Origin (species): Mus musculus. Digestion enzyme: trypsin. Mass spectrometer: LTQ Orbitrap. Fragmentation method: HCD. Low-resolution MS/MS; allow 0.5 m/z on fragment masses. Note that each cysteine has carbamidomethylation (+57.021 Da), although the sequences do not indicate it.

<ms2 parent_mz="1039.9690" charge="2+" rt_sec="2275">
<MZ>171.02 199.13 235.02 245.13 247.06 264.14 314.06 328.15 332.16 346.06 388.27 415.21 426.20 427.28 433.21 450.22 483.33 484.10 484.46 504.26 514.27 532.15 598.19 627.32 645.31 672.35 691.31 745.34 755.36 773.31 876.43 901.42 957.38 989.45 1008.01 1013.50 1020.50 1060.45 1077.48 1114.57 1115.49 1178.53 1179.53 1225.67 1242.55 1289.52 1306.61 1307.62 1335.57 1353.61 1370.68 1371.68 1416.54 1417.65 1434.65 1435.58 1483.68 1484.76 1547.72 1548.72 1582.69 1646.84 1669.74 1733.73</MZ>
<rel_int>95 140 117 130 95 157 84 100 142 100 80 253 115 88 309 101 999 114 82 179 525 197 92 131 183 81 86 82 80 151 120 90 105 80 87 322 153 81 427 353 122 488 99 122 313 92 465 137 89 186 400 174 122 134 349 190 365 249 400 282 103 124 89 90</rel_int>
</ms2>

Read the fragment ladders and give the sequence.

Since the precursor at m/z 1039.9690 has charge 2+, its neutral mass is 2077.923 Da.

y series, reading in from the C-terminus, initial value water plus a proton (19.018):
y(n) 426.20: +407.18 = a gap of unknown composition
y(n) 483.33: +57.13 = G
y(n) 598.19: +114.86 = D
y(n) 745.34: +147.15 = a mass that would fit F, or M(+15.99)
y(n) 876.43: +131.09 = M
y(n) 1020.50: +144.07 = a gap consistent with G + S
y(n) 1077.48: +56.98 = G
y(n) 1178.53: +101.05 = T
y(n) 1306.61: +128.08 = K/Q
y(n) 1434.65: +128.04 = K/Q
y(n) 1547.72: +113.07 = L/I
y(n) 1646.84: +99.12 = V
Last y ion to whole peptide (MH+): 432.09 = a gap of unknown composition

The b series is read from the N-terminus and starts from a proton (1.007):
b2 199.13: +198.12 = a gap consistent with P + T, or V + V
b3 346.06: +146.93 = a mass that would fit F, or M(+15.99)
b4 433.21: +87.15 = S
b5 532.15: +98.94 = V
b6 645.31: +113.16 = L/I
b7 773.31: +128.00 = K/Q
b8 901.42: +128.11 = K/Q

Result: {198.12}{146.93}SVL(K/Q)(K/Q)TG{144.07}M{147.15}DG{407.18}, incomplete where a mass is shown. Read L as L or I.

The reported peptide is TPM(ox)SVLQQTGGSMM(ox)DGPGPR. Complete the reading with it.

TP weighs 198.100, for the gap of 198.12.
M(ox) weighs 147.035, for the gap of 146.93.
GS weighs 144.053, for the gap of 144.07.
M(ox) weighs 147.035, for the gap of 147.15.
PGPR weighs 407.228, for the gap of 407.18.
The whole peptide comes to 2077.923 Da, against 2077.923 measured.

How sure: 85%
Lower-ranked matches: TPM(ox)SVLQQTGGSM(ox)MDGPGPR (10%)
Peak assignments for the first candidate: a2 at 171.02 | b2 at 199.13 | b3-H2O at 328.15 | b3 at 346.06 | b4-H2O at 415.21 | y4 at 426.20 | b4 at 433.21 | y5 at 483.33 | a5 at 504.26 | b5-H2O at 514.27 | b5 at 532.15 | y6 at 598.19 | b6-H2O at 627.32 | b6 at 645.31 | y7 at 745.34 | b7-H2O at 755.36 | b7 at 773.31 | y8 at 876.43 | b8 at 901.42 | y19++ at 989.45 | y10 at 1020.50 | y11-NH3 at 1060.45 | y11 at 1077.48 | y12 at 1178.53 | y12 isotope at 1179.53 | y13-NH3 at 1289.52 | y13 at 1306.61 | y13 isotope at 1307.62 | y14-H2O at 1416.54 | y14-NH3 at 1417.65 | y14 at 1434.65 | y14 isotope at 1435.58 | y15 at 1547.72 | y15 isotope at 1548.72 | y16 at 1646.84 | y17 or b17-NH3 at 1733.73